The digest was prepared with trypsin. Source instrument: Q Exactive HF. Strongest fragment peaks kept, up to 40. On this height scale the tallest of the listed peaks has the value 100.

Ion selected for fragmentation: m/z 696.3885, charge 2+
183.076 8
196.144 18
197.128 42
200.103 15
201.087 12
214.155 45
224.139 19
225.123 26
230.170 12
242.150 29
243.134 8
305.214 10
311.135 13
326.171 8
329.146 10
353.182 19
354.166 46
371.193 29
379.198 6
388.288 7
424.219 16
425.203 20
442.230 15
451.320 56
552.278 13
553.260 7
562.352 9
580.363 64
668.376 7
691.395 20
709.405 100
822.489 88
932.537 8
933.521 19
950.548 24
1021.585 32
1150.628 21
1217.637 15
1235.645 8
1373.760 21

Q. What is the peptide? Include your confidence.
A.
- QLEAQLEEK[TMTpro], 0.99

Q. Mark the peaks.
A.
183.076: int EA-18
200.103: int AQ
201.087: int EA
214.155: a2
224.139: b2-18
225.123: b2-17
242.150: b2
243.134: int LE
305.214: tag ion
311.135: int EAQ-18
329.146: int EAQ
353.182: b3-18
354.166: b3-17
371.193: b3
424.219: b4-18
425.203: b4-17
442.230: b4
451.320: y1
552.278: b5-18
553.260: b5-17
562.352: y2-18
580.363: y2
691.395: y3-18
709.405: y3
822.489: y4
932.537: y5-18
933.521: y5-17
950.548: y5
1021.585: y6
1150.628: y7

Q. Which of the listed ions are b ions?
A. b2, b3 and b4.

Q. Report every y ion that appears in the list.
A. y1, y2, y3, y4, y5, y6 and y7.

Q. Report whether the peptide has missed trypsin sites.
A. None were missed.